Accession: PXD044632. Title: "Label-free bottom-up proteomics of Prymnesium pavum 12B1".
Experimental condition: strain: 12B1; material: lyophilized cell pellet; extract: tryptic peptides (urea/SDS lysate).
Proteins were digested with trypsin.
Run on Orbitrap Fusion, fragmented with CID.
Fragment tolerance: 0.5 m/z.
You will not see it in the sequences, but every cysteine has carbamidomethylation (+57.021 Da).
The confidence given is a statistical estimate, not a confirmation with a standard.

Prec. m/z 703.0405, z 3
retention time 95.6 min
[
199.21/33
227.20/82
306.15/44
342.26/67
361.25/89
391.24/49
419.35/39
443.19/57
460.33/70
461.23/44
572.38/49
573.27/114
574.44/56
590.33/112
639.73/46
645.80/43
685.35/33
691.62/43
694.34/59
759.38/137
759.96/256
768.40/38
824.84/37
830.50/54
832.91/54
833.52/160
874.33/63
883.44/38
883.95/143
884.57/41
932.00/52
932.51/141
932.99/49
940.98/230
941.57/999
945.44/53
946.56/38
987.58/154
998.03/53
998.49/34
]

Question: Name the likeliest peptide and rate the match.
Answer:
1. LLDTFIDKSEDQELVLTK | 0.99

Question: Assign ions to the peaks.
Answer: 199.21 = a2 | 227.20 = b2 | 342.26 = b3 | 361.25 = y3 | 460.33 = y4 | 590.33 = b5 | 830.50 = y7 | 832.91 = y14 2+ | 883.95 = y15 2+ | 932.00 = y16-H2O 2+ | 940.98 = y16 2+ | 945.44 = y8 | 946.56 = b8